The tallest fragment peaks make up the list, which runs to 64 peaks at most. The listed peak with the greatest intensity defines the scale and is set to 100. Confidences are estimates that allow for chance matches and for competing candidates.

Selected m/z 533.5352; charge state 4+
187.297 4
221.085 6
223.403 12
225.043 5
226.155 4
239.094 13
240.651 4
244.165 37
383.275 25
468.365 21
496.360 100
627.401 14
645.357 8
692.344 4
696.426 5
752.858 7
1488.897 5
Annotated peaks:
m/z 244.165: y2+
m/z 645.357: y6+
m/z 752.858: y14++
m/z 383.275: b3+
m/z 496.360: b4+
m/z 627.401: b5+
m/z 226.155: y2-H2O+
m/z 696.426: b6-H2O+
m/z 468.365: a4+
First choice: RILIMSNTEKDGQSSINPK
Conf.: 0.90
PTMs: none; Chemical formula: C89H155N27O31S; Monoisotopic mass: 2130.1103 Da; Precursor neutral mass: 2130.112 Da; Stretches of unproven order: R1-L3, S6-Q13, S14-N17, P18-K19

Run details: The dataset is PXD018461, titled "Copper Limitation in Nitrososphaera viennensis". The sample was sourced from Nitrososphaera viennensis EN76. Sample details: strain: EN76; material: cells; treatment: copper limitation (TETA chelator); time: 13 days; extract: TRIzol protein extract. Digest: trypsin. MS used: Q Exactive Plus. Fragments with a clear isotope pattern were recalculated as singly charged ions.